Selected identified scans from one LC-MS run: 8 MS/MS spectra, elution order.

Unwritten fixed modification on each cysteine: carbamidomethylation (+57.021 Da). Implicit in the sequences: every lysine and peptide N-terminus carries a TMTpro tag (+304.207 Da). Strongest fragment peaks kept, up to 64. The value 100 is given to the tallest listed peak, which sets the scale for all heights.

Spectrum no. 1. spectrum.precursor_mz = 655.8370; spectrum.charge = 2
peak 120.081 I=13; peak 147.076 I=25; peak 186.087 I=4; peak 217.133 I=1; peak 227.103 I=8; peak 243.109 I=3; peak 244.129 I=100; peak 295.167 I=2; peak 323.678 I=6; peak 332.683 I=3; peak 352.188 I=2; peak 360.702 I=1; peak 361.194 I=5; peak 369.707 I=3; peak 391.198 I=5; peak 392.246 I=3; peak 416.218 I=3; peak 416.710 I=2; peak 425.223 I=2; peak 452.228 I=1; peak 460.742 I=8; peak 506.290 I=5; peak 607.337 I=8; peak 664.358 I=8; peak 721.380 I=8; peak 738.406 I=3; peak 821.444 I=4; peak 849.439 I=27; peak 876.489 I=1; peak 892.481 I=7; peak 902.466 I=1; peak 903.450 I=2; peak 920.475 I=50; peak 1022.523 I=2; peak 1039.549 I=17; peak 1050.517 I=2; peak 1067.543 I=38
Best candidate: SNTGGQAFPQ
Confidence in the match: 99%
Chemical formula: C50[13C]7H88N14[15N]2O19
Calculated mass: 1309.6587 Da
Cleavages seen: 9 of 9
Order not shown by the fragments: none
Peak annotations:
ion	m/z
imm(F)	120.081
y1	147.076
int GQ	186.087
y2-NH3	227.103
int GGQ	243.109
y2	244.129
y3	391.198
b1	392.246
b2	506.290
b3	607.337
b4	664.358
b5	721.380
a6	821.444
b6	849.439
a7	892.481
b7-H2O	902.466
b7-NH3	903.450
b7	920.475
a8	1039.549
b8-NH3	1050.517
b8	1067.543

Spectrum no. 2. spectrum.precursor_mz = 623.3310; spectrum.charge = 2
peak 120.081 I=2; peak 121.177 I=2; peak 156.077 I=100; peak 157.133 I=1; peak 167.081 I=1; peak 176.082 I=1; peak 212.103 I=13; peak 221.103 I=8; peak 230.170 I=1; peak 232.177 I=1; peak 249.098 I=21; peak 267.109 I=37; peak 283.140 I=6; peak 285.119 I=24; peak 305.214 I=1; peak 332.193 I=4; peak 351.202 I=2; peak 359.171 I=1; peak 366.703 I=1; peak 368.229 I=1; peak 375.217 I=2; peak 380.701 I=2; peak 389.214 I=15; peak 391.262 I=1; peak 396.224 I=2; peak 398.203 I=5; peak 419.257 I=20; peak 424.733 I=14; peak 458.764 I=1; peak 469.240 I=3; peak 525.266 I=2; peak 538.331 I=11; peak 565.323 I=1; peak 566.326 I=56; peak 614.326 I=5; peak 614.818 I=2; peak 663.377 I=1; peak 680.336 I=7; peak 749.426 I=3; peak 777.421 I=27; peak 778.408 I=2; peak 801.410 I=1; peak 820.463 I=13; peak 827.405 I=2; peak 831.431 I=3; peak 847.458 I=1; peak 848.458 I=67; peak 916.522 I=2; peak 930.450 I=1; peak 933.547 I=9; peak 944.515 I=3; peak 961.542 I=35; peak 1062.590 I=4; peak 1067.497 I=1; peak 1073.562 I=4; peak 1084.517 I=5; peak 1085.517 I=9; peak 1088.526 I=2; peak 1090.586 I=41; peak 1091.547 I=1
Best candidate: NFPNAIEH
Confidence in the match: 99%
Chemical formula: C50[13C]7H85N13[15N]2O16
Calculated mass: 1244.6474 Da
Cleavages seen: 7 of 7
Order not shown by the fragments: none
Peak annotations:
ion	m/z
imm(F)	120.081
y1	156.077
int PN	212.103
y2-H2O	267.109
y5-H2O++	283.140
y2	285.119
tag ion	305.214
int FPN	359.171
a1	391.262
int PNAI	396.224
y3	398.203
b1	419.257
y4	469.240
int PNAIE	525.266
a2	538.331
b2	566.326
p-H2O++	614.326
p-NH3++	614.818
b3	663.377
y6	680.336
a4	749.426
b4	777.421
a5	820.463
y7	827.405
b5-NH3	831.431
b5	848.458
a6	933.547
b6-NH3	944.515
b6	961.542
a7	1062.590
b7-NH3	1073.562
b7	1090.586

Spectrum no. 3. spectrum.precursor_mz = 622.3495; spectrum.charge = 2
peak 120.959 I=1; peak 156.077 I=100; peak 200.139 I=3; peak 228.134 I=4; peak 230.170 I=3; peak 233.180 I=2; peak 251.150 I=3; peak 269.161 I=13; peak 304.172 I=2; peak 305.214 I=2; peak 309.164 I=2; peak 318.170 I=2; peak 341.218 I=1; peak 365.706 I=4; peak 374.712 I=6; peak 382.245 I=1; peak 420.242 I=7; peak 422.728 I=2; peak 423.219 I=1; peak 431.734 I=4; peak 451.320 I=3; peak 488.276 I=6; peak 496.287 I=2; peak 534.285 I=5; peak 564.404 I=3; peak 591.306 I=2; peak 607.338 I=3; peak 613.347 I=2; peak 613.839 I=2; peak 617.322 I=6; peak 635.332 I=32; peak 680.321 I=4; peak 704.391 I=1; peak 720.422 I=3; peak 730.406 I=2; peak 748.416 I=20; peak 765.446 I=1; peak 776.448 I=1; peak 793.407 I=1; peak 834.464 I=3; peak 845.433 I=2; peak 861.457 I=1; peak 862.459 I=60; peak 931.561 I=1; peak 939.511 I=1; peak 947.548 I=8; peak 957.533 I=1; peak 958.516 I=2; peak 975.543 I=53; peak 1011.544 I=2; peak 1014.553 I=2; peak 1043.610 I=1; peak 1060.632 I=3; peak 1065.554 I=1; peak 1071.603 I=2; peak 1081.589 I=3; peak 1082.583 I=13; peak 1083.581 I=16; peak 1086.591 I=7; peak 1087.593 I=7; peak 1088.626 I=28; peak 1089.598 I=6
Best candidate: DNTINLIH
Confidence in the match: 99%
Chemical formula: C48[13C]7H91N13[15N]2O17
Calculated mass: 1242.6893 Da
Cleavages seen: 7 of 7
Order not shown by the fragments: none
Peak annotations:
ion	m/z
y1	156.077
int IN-CO	200.139
int IN	228.134
y2-H2O	251.150
y2	269.161
tag ion	305.214
int INL	341.218
y3	382.245
b1	420.242
y4	496.287
b2	534.285
a3	607.338
p-H2O++	613.347
p-NH3++	613.839
b3-H2O	617.322
b3	635.332
a4	720.422
b4-H2O	730.406
b4	748.416
a5	834.464
b5-NH3	845.433
b5	862.459
a6	947.548
b6-H2O	957.533
b6-NH3	958.516
b6	975.543
a7	1060.632
b7-NH3	1071.603
b7	1088.626

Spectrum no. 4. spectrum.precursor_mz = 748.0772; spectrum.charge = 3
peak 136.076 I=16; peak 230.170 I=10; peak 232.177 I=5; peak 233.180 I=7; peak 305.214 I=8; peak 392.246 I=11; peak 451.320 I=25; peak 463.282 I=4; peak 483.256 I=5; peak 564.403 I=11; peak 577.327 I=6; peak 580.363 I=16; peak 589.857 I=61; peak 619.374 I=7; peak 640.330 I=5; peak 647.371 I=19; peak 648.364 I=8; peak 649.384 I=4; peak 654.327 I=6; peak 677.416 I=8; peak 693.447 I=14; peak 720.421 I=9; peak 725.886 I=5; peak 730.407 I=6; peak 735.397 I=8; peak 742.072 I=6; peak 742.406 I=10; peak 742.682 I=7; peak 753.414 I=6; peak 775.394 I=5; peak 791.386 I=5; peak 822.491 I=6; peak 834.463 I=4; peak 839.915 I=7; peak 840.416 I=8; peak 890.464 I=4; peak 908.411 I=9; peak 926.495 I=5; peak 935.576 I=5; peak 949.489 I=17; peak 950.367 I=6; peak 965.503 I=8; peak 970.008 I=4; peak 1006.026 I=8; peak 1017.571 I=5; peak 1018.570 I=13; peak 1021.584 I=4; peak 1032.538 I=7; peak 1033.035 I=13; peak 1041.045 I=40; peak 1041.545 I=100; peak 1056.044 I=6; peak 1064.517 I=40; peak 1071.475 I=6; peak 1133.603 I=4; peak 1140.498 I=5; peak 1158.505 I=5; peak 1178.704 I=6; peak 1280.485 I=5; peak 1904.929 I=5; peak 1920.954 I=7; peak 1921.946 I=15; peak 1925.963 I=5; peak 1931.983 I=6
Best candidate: SANASVDDSRLEELK
Confidence in the match: 99%
Chemical formula: C82[13C]14H162N22[15N]4O34
Calculated mass: 2241.2098 Da
Cleavages seen: 13 of 14
Order not shown by the fragments: S9-R10
Peak annotations:
ion	m/z
tag ion	305.214
b1	392.246
y1	451.320
b2	463.282
y2	564.403
b3	577.327
y7++	589.857
y8++	647.371
b4	648.364
b10++	654.327
y3	693.447
b5	735.397
p-H2O+++	742.072
p-NH3+++	742.406
b12++	775.394
y4	822.491
b6	834.463
b13++	839.915
b13++ iso1	840.416
y5	935.576
b7	949.489
b8	1064.517
y7	1178.704

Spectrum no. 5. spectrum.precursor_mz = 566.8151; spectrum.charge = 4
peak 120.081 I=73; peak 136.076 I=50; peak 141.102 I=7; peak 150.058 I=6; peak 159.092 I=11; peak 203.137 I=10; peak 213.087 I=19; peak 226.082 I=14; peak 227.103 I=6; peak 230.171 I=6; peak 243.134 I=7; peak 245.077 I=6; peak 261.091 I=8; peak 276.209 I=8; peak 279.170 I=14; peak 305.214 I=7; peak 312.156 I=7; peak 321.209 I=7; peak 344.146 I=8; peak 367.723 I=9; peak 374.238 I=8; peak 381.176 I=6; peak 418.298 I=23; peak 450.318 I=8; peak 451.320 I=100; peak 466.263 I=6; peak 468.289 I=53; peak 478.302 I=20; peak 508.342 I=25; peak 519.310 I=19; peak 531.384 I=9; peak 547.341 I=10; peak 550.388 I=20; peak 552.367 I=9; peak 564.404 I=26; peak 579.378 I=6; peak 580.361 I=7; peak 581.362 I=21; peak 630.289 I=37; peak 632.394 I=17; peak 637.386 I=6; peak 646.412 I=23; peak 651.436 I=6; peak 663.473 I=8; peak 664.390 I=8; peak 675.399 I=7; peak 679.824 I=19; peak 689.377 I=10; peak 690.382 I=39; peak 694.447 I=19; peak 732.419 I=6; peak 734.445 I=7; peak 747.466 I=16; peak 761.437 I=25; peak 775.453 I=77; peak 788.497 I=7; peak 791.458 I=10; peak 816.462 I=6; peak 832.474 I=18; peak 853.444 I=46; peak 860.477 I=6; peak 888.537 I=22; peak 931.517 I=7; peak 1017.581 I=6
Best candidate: VDIEAPDVSIEGPEGK via the M+1 peak
Confidence in the match: 99%
Chemical formula: C87[13C]14H165N19[15N]4O34
Calculated mass: 2262.2240 Da
Cleavages seen: 9 of 15
Order not shown by the fragments: V1-D2, P6-E11
Peak annotations:
ion	m/z
tag ion	305.214
int PDV	312.156
y4++	367.723
y1	451.320
y2	508.342
b2	519.310
b3	632.394
y3	637.386
y4	734.445
b4	761.437
y5	791.458
b5	832.474

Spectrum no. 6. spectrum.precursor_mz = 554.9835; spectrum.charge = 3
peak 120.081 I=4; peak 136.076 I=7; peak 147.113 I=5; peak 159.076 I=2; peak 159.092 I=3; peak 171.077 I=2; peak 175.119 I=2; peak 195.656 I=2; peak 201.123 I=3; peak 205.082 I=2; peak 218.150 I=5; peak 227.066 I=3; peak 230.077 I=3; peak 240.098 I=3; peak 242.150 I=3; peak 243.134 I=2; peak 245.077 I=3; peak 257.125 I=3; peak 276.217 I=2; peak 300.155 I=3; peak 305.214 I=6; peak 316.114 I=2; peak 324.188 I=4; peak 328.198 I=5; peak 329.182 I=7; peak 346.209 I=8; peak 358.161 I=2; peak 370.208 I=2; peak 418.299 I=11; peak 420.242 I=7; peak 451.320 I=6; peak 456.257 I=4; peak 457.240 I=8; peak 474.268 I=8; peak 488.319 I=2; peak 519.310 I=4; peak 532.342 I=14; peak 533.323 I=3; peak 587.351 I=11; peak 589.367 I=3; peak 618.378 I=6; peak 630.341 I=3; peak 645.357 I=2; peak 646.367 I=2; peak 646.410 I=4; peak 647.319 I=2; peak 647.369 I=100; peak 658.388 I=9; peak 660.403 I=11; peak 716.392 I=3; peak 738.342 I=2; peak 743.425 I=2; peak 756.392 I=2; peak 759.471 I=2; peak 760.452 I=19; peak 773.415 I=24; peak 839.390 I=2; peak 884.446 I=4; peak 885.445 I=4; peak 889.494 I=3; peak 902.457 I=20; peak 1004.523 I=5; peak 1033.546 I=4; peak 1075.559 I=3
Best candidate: NLDLDSIIAEVR via the M+1 peak
Confidence in the match: 95%
Chemical formula: C66[13C]7H125N17[15N]2O24
Calculated mass: 1660.9320 Da
Cleavages seen: 6 of 11
Order not shown by the fragments: N1-L2, D5-I7, A9-V11
Peak annotations:
ion	m/z
y1	175.119
int SI	201.123
int AEV	300.155
tag ion	305.214
y4-H2O	456.257
y4-NH3	457.240
y4	474.268
b2	532.342
y5	587.351
b3-NH3	630.341
b3	647.369
b4-NH3	743.425
b4	760.452

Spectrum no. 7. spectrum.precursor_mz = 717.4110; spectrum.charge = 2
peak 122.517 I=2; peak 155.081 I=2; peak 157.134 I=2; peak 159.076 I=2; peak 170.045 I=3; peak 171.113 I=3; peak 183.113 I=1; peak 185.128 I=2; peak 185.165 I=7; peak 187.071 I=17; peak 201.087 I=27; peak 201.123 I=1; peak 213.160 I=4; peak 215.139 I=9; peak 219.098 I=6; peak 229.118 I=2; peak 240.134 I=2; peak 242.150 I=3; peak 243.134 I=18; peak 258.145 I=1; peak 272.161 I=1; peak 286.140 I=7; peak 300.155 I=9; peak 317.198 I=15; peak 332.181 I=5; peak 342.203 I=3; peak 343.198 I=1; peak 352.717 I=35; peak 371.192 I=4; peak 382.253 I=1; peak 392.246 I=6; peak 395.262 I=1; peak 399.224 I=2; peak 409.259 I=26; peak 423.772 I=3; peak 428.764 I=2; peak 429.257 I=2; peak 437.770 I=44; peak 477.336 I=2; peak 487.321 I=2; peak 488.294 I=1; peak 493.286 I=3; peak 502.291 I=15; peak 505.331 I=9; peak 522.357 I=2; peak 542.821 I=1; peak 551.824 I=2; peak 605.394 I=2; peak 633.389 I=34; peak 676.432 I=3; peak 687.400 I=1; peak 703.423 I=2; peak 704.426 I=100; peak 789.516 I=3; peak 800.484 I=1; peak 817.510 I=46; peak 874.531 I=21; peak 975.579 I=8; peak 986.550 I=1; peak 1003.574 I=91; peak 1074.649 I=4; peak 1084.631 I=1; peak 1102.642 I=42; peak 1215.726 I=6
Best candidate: SLQALGEVIEA
Confidence in the match: 99%
Chemical formula: C57[13C]7H109N13[15N]2O21
Calculated mass: 1432.8098 Da
Cleavages seen: 9 of 10
Order not shown by the fragments: E10-A11
Peak annotations:
ion	m/z
int AL-CO	157.134
int GE-CO	159.076
int LG	171.113
int AL	185.128
int VI-CO	185.165
int GE	187.071
y2-H2O	201.087
int EV-CO	201.123
int VI	213.160
int IE-CO	215.139
y2	219.098
int EV	229.118
int LQ	242.150
int IE	243.134
int GEV	286.140
int LGE	300.155
y3	332.181
int EVI	342.203
int ALGE	371.192
b1	392.246
int LGEV	399.224
a2	477.336
b2-H2O	487.321
b2	505.331
a3	605.394
b3	633.389
a4	676.432
b4-NH3	687.400
b4	704.426
a5	789.516
b5-NH3	800.484
b5	817.510
b6	874.531
a7	975.579
b7-NH3	986.550
b7	1003.574
a8	1074.649
b8-H2O	1084.631
b8	1102.642
b9	1215.726

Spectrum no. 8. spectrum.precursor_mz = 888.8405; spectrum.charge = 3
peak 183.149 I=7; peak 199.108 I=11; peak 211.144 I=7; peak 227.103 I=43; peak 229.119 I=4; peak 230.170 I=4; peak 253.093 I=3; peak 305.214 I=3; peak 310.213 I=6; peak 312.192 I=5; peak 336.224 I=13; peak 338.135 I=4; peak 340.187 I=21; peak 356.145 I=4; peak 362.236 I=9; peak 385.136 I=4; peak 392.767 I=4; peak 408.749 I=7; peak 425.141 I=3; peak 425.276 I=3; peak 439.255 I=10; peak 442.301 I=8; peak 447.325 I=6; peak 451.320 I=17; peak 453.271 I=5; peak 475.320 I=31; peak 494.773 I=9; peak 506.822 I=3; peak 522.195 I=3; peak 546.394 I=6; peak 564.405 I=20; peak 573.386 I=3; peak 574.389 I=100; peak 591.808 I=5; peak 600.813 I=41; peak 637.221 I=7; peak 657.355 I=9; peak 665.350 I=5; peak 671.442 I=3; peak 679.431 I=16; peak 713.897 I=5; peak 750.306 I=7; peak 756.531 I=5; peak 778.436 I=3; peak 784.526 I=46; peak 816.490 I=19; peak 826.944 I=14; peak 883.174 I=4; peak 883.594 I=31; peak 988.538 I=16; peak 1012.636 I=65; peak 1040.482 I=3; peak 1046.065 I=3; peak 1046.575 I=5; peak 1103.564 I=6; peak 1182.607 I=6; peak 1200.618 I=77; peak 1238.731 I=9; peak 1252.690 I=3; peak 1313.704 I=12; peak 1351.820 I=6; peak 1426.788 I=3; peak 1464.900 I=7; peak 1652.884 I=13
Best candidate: GIVPIVEPEILPDGDHDLK
Confidence in the match: 99%
Chemical formula: C109[13C]14H200N24[15N]4O36
Calculated mass: 2663.5031 Da
Cleavages seen: 16 of 18
Order not shown by the fragments: P8-E9, G14-D15
Peak annotations:
ion	m/z
int PI-CO	183.149
int EP-CO	199.108
int PI	211.144
int EP	227.103
int VE	229.119
int DH	253.093
tag ion	305.214
int IVP	310.213
int EPE-H2O	338.135
int PEI	340.187
int EPE	356.145
b1	362.236
int PDGD	385.136
y4++	408.749
int DGDH	425.141
int PIVE	439.255
a2	447.325
y1	451.320
int PEIL	453.271
b2	475.320
y6++	494.773
int PDGDH	522.195
a3	546.394
y2	564.405
b3	574.389
y8-H2O++	591.808
y8++	600.813
int PDGDHD	637.221
y9++	657.355
int PIVEPE	665.350
b4	671.442
y3	679.431
y10++	713.897
a5	756.531
b5	784.526
y4	816.490
y12++	826.944
p-NH3+++	883.174
b6	883.594
y6	988.538
b7	1012.636
y16++	1046.065
y16++ iso1	1046.575
y7	1103.564
y8-H2O	1182.607
y8	1200.618
b9	1238.731
y9	1313.704
b10	1351.820
y10	1426.788
b11	1464.900
y12	1652.884

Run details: The biological material was derived from Mus musculus. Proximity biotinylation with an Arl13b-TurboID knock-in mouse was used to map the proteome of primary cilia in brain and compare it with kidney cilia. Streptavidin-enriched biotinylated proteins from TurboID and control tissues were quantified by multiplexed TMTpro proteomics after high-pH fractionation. Recorded for this sample: extract: streptavidin-enriched biotinylated proteins; fraction: fraction 4. Enzyme: trypsin. Fragment ions were generated by HCD.